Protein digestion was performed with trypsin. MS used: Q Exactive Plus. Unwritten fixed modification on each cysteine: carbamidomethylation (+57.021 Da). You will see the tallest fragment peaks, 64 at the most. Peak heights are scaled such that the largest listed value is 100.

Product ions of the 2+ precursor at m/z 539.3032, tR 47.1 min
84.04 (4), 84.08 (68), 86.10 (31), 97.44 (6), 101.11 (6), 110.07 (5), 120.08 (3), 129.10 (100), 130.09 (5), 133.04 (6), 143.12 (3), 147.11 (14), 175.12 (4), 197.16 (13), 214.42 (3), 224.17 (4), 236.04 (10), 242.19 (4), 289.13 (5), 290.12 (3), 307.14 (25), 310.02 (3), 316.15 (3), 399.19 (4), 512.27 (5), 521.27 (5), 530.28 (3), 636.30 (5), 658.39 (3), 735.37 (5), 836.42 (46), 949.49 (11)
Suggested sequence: KITVDTICK
Assignment confidence: 99%
Alternative assignments: nothing close
Precursor mass error: +1.7 ppm | Bond coverage: 7 of 8 | Protein match: 24 kDa ookinete surface protein (Q04620) | Residues: 23-31 | Organism: Plasmodium berghei | Specificity: one end was not made by the enzyme
Fragment assignments: imm K-NH3 (84.08); imm L/I (86.10); a1 (101.11); y1-H2O (129.10); y1-NH3 (130.09); imm C(cam) (133.04); y1 (147.11); b2-H2O (224.17); b2 (242.19); y2-H2O (289.13); y2-NH3 (290.12); y2 (307.14); int TVD (316.15); y4 (521.27); y5 (636.30); y6 (735.37); y7 (836.42); y8 (949.49)